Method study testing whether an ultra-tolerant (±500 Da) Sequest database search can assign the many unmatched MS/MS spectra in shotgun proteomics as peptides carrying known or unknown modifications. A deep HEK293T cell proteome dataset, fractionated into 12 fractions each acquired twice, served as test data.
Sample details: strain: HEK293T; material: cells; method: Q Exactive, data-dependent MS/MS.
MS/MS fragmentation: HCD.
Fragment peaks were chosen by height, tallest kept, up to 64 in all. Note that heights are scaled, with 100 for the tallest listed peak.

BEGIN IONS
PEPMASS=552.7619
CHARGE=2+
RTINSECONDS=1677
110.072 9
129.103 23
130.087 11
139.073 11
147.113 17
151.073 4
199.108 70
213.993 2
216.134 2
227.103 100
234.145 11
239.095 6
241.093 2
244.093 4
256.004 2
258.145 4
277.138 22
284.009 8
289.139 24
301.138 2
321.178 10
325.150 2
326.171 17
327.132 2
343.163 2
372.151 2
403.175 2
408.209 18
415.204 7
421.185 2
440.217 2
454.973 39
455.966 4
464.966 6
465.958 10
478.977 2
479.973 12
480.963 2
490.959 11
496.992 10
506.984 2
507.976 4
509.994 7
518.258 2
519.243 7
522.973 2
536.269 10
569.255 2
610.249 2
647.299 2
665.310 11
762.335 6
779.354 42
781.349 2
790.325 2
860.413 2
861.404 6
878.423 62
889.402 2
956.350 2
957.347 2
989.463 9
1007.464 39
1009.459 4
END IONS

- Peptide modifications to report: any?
  No modifications to list.

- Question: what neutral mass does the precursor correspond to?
  In daltons, 1103.509, from (m/z − 1.00728) × 2.

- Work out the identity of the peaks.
  129.103 [y1-H2O], 130.087 [y1-NH3], 147.113 [y1], 199.108 [a2], 216.134 [y2-H2O], 227.103 [b2], 234.145 [y2], 244.093 [int(NE)], 321.178 [y3], 325.150 [int(EVN-H2O)], 326.171 [b3], 343.163 [int(EVN)], 372.151 [int(NEQ)], 408.209 [y4], 440.217 [b4], 518.258 [y5-H2O], 519.243 [y5-NH3], 536.269 [y5], 569.255 [b5], 647.299 [y6-H2O], 665.310 [y6], 762.335 [y7-NH3], 779.354 [y7], 860.413 [y8-H2O], 861.404 [y8-NH3], 878.423 [y8], 989.463 [y9-H2O], 1007.464 [y9]

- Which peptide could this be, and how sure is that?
  PEVNEQSSSK
Probability: 0.99
Could also be: n/a

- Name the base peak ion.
  m/z: 227.103 | Ion: b2 | Description: the first 2 residues (PE), charge 1+

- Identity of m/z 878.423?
  The peak at m/z 878.423 comes from y8, that is, the last 8 residues (VNEQSSSK), charge 1+.